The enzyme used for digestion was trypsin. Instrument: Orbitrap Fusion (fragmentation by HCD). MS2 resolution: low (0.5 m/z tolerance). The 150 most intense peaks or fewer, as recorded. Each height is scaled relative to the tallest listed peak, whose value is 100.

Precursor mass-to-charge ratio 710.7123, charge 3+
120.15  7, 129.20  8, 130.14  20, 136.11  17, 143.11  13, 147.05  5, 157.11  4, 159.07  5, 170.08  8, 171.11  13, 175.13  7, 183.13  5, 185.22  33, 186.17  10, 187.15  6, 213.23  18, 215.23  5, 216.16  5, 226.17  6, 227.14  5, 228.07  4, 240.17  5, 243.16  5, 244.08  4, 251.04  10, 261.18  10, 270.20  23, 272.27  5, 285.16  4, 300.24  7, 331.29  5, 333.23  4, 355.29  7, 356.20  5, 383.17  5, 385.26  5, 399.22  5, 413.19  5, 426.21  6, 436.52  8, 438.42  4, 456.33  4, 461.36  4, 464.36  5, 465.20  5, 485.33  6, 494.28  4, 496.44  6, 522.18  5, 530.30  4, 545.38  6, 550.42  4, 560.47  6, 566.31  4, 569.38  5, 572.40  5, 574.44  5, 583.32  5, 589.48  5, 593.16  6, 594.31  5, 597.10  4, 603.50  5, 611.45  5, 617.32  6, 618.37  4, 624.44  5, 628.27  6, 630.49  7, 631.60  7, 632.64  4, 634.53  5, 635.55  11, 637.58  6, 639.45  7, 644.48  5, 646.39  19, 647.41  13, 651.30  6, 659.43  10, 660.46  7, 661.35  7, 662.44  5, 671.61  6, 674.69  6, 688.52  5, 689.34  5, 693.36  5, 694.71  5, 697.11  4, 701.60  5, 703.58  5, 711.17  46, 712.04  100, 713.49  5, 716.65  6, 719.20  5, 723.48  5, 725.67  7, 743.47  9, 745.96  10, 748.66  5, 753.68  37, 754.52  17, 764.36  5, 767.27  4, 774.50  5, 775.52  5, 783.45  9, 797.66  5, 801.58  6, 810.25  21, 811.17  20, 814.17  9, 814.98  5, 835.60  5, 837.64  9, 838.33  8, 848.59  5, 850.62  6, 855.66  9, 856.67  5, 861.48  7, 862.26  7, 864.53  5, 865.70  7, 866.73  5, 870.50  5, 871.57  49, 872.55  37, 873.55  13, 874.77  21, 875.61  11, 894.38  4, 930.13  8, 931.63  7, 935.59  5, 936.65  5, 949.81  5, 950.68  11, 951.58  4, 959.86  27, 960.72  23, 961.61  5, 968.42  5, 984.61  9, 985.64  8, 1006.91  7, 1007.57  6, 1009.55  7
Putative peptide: IVGLEIGADDYIPKP(ox)FNPR (confidence 0.60); else IVGLEIGADDYIPKPFNP(ox)R (confidence 0.05); else IVGLEIGADDYIP(ox)KPFNPR (confidence 0.05)
These differ only in where the modification sits.
Precursor neutral mass: 2129.115 Da
Marked peaks, taking the likeliest candidate:
* 120.15 = immonium F
* 136.11 = immonium Y
* 175.13 = y1
* 185.22 = a2
* 213.23 = b2
* 270.20 = b3
* 272.27 = y2
* 630.49 = b12²⁺
* 646.39 = y5
* 753.68 = y13²⁺
* 774.50 = y6
* 810.25 = y14²⁺
* 871.57 = y7
* 874.77 = y15²⁺
* 930.13 = b17²⁺
* 959.86 = y17²⁺
* 984.61 = y8